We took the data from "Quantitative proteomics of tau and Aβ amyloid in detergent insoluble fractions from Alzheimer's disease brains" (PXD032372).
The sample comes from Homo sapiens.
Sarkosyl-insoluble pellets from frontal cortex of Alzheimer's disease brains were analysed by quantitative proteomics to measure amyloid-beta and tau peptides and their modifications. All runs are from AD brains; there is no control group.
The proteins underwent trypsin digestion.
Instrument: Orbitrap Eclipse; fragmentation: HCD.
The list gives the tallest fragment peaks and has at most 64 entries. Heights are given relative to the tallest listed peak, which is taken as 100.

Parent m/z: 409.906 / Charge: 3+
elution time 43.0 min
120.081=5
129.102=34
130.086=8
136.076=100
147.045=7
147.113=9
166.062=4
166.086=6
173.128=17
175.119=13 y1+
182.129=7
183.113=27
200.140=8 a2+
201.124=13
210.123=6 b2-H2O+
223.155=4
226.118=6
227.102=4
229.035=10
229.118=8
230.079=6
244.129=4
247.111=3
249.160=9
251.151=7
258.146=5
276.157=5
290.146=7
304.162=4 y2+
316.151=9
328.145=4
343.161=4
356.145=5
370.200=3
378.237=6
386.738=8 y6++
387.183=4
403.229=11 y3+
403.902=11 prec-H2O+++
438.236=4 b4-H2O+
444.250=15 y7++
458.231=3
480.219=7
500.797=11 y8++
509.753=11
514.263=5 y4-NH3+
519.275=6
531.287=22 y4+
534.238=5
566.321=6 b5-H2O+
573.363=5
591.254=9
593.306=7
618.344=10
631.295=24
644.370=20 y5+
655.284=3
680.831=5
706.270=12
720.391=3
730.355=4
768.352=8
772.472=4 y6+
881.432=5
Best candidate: QVLDKLQVER, probability 0.99
Mods: none; Molecular formula: C53H94N16O17; Calculated mass: 1226.6983 Da; Bonds covered: 8 of 9; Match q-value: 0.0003; Protein match: Translation factor GUF1, mitochondrial (GUF1, Q8N442); Organism: Homo sapiens; Residues whose order the peaks leave open: Q1-V2
Looks chimeric with: YLDNIHLHPEEEK [z=4] - y1+ 147.113, y2+ 276.157, y4+ 534.238, y5+ 631.295, y6+ 768.352, y7+ 881.432